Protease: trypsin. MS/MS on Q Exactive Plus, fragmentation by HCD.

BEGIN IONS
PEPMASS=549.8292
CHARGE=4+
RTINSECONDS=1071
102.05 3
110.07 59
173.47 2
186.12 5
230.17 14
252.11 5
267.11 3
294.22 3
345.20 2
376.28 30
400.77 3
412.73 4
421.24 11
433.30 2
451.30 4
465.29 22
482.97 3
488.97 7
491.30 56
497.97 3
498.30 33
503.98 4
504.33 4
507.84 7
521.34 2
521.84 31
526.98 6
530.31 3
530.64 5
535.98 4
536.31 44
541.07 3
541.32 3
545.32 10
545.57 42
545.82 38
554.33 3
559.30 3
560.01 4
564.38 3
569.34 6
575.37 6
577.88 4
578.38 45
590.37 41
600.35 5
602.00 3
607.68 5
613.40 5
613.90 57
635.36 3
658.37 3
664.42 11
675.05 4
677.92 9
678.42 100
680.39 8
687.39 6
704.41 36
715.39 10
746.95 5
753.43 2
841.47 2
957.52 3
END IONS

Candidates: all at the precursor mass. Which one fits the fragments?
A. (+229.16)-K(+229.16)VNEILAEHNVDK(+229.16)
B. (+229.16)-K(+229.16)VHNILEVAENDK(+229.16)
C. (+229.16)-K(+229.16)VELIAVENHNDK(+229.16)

The answer is (+229.16)-K(+229.16)VNEILAEHNVDK(+229.16), option A. b and y ion matches: 18 for A, 6 for B and 5 for C.

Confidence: confident
Explained peaks: 102.05 -> imm(E), 110.07 -> imm(H), 230.17 -> intact tag, 252.11 -> int. HN, 267.11 -> int. EH, 294.22 -> b1(2+), 376.28 -> y1, 400.77 -> b3(2+), 412.73 -> y5-17(2+), 421.24 -> y5(2+), 465.29 -> b4(2+), 491.30 -> y2, 498.30 -> b9(3+), 521.84 -> b5(2+), 536.31 -> b10(3+), 545.32 -> precursor-18(4+), 545.57 -> precursor-17(4+), 545.82 -> precursor-17(4+) isotope, 569.34 -> b11(3+), 578.38 -> b6(2+), 590.37 -> y3, 607.68 -> b12(3+), 613.90 -> b7(2+), 678.42 -> b8(2+), 687.39 -> y4-17, 704.41 -> y4, 746.95 -> b9(2+), 841.47 -> y5